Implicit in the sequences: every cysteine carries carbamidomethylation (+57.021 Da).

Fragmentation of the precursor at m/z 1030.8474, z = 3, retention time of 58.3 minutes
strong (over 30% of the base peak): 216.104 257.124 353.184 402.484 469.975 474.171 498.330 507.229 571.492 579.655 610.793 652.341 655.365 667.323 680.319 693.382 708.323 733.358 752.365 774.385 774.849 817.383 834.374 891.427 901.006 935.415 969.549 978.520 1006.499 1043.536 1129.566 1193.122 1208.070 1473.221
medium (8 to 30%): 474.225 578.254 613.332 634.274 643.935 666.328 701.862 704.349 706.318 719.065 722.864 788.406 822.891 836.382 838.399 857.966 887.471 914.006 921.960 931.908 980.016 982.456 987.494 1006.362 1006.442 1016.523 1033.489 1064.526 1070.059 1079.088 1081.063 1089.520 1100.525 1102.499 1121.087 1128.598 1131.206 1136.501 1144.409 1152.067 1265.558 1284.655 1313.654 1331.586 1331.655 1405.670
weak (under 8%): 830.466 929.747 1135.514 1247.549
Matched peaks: y4+ 507.229; y5+ +A 578.254; y6+ +Q 706.318; y7+ +Q 834.374; y8+ +T 935.415; y10+ +EA 1135.514; y14++ 774.385; y21++ 1152.067; b8+ 788.406; b9+ +V 887.471; b11+ +SD 1089.520; b13+ +EI 1331.655; b13++ 666.328; b18++ 914.006; b19++ +E 978.520; b23++ 1193.122; y12-H2O++ 680.319; y28-NH3++ 1473.221; b13-H2O+ 1313.654; b21-NH3++ 1070.059
Sequences that fit:
  KAMESGALVSDEIVIGLIEEATQQAECAK 90%
Precursor error: -1.8 ppm
Matched intensity: 29%
Backbone bonds with an ion: 12 of 28
Source protein: adenylate kinase (CHLRE_12g557600v5, A0A2K3D5Q3)
Location: 79-107
Organism: Chlamydomonas reinhardtii
Neutral mass: 3089.520 Da
Residues whose order the peaks leave open: K1-L8, S10-D11, E12-I13, V14-I15, G16-I18, E20-A21, E26-K29

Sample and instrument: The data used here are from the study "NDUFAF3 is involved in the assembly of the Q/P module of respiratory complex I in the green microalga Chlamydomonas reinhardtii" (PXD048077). The material is from Chlamydomonas reinhardtii. Experimental condition: material: purified mitochondria; extract: immunoprecipitation eluate. Digested with trypsin. MS instrument: Q Exactive.